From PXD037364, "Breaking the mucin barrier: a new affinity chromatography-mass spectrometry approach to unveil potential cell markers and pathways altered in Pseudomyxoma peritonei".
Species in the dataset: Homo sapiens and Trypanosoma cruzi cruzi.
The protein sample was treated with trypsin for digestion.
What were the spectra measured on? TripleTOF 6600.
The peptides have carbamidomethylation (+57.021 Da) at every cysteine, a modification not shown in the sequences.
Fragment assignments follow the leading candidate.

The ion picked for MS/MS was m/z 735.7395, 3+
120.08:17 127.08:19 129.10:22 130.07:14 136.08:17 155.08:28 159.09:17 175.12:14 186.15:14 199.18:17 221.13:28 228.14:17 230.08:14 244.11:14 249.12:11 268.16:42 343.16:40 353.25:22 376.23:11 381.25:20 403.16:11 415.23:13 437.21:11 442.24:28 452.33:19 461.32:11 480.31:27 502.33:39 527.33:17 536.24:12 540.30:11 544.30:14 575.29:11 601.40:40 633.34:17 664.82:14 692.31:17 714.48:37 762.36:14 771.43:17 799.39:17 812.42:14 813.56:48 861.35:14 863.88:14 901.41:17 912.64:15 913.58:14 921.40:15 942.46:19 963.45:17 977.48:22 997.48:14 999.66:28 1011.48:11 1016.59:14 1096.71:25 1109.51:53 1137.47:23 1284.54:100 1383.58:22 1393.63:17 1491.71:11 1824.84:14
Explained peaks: 502.33 (y5); 601.40 (y6 +V); 714.48 (y7 +L); 813.56 (y8 +V); 999.66 (y10 +SV); 1096.71 (y11 +P); 249.12 (b2 +TF); 1109.51 (b9); 1491.71 (b13); 221.13 (a2); 120.08 (F immonium); 136.08 (Y immonium)
Proposed sequence: TFYGLHQDFPSVVLVGLGKK - strong, 90%
PTMs: none; Chemical formula: C105H161N25O27; Monoisotopic mass: 2204.1994 Da; Error: -1.2 ppm; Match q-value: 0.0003; Protein: Cytosol aminopeptidase (LAP3, P28838); Precursor neutral mass: 2204.197 Da; Order not shown by the fragments: T1-F2, Y3-F9, S11-V12, G16-K20